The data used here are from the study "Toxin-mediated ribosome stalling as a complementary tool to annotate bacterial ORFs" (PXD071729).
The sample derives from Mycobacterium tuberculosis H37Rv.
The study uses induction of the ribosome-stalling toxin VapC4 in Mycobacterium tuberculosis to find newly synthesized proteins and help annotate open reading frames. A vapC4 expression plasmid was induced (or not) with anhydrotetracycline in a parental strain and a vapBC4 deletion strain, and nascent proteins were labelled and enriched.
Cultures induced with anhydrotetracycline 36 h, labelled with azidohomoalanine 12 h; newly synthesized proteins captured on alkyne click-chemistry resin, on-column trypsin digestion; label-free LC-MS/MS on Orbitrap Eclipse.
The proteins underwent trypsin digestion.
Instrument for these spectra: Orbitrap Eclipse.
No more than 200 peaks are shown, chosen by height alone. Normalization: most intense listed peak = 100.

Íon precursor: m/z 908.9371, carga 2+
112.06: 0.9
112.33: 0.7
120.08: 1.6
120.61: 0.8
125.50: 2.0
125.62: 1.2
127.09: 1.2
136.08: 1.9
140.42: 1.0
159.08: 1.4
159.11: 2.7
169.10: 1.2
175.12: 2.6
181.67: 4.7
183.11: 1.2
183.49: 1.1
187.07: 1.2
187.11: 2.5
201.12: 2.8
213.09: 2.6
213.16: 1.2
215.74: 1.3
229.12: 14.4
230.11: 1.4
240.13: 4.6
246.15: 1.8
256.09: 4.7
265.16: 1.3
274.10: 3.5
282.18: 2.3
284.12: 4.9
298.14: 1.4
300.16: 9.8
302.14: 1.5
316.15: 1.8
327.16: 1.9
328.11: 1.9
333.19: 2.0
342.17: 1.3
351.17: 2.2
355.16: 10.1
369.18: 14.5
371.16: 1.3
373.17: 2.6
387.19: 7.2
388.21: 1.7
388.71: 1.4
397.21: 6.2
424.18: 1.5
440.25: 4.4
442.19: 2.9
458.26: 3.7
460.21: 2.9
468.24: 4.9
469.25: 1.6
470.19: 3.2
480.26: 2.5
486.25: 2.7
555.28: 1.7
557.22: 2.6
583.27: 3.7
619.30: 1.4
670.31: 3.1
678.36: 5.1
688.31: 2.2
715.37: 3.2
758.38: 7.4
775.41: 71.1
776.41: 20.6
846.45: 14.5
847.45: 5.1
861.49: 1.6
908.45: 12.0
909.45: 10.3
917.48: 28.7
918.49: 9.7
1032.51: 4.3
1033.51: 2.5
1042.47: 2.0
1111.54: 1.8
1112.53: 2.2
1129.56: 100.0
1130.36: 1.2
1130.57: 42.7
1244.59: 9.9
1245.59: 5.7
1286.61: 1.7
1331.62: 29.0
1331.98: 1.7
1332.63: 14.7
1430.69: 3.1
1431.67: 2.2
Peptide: LDASVSDPDAAPPTFSAR
Confidence in the match: firm, 99%
Competing matches: none found
Modifications: none
Error: -2.3 ppm
Bond coverage: 14 of 17
Source protein: DNA topoisomerase 1 (topA, P9WG49)
Protein's organism: Mycobacterium tuberculosis
Observed mass: 1815.860 Da
Order not shown by the fragments: L1-D2, P13-T14, S16-A17
Assignments: 120.08 (imm. F); 159.08 (internal AS); 159.11 (internal SV-CO); 169.10 (internal AP); 175.12 (y1); 187.07 (internal DA); 187.11 (internal SV); 201.12 (a2); 213.09 (internal DP); 229.12 (b2); 240.13 (internal AAP); 256.09 (internal DAS-H2O); 274.10 (internal DAS); 284.12 (internal PDA); 300.16 (b3); 302.14 (internal VSD); 328.11 (internal DPD); 333.19 (y3); 355.16 (internal PDAA); 369.18 (b4-H2O); 373.17 (internal DASV); 387.19 (b4); 458.26 (a5); 468.24 (b5-H2O); 469.25 (b5-H2O M+1); 480.26 (y4); 486.25 (b5); 670.31 (b7-H2O); 678.36 (y6); 688.31 (b7); 758.38 (y7-NH3); 775.41 (y7); 776.41 (y7 M+1); 846.45 (y8); 847.45 (y8 M+1); 917.48 (y9); 918.49 (y9 M+1); 1032.51 (y10); 1033.51 (y10 M+1); 1042.47 (b11); 1111.54 (y11-H2O); 1112.53 (y11-NH3); 1129.56 (y11); 1130.57 (y11 M+1); 1244.59 (y12); 1245.59 (y12 M+1); 1331.62 (y13); 1332.63 (y13 M+1); 1430.69 (y14)